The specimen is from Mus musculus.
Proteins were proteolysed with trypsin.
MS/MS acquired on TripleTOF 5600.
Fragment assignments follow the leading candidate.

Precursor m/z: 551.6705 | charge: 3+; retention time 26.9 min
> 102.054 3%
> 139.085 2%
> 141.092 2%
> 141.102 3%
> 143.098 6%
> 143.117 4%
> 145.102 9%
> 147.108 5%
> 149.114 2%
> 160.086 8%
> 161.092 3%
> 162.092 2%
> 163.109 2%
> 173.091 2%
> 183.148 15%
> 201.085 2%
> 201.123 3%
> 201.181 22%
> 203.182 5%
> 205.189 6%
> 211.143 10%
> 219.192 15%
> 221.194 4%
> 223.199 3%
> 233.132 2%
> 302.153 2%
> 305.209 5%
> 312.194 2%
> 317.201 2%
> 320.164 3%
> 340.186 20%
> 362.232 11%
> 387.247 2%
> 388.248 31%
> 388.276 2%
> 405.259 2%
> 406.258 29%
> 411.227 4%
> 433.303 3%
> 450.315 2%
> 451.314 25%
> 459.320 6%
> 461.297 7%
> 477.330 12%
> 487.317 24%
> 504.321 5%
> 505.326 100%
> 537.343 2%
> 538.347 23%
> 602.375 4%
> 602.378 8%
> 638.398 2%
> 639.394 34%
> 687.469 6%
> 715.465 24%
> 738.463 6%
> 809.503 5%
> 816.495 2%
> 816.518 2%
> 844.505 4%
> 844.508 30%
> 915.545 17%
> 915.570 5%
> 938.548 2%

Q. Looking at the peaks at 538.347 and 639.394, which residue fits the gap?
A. The two peaks differ by 101.047; this matches threonine (T), residue mass 101.048.

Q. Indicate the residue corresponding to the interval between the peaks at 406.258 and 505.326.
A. That is a gap of 99.068, so it matches valine (V) (residue mass 99.068).

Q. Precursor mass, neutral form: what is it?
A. The m/z less the proton mass (1.00728), all multiplied by 3, is 1651.990 Da.

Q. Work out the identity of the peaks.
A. 451.314: y1 | 538.347: y2 | 639.394: y3 | 738.463: y4 | 809.503: y5 | 405.259: y5^2+ | 938.548: y6 | 406.258: b1 | 505.326: b2 | 602.378: b3 | 715.465: b4 | 844.508: b5 | 915.545: b6 | 433.303: y1-H2O | 487.317: b2-H2O | 477.330: a2 | 687.469: a4 | 173.091: int(EA-CO) | 183.148: int(PI-CO) | 201.085: int(EA) | 201.123: int(VT) | 211.143: int(PI) | 340.186: int(PIE) | 102.054: imm. E | 305.209: whole tag

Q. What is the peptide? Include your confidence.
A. (itraq8)-TVPIEAVTSK(itraq8), 0.99